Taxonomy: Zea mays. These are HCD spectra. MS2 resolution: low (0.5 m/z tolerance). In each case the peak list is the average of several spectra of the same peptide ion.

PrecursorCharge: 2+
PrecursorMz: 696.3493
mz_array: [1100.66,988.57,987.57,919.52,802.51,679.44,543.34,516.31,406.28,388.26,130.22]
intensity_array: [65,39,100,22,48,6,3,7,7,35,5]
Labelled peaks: 802.51 = y8; 987.57 = y11; 1100.66 = y12; 388.26 = b3-NH3; 516.31 = b5-NH3; 988.57 = y11 isotope
Candidate peptides:
#1 QYLAGGPDTSGLGR (prob. 60%)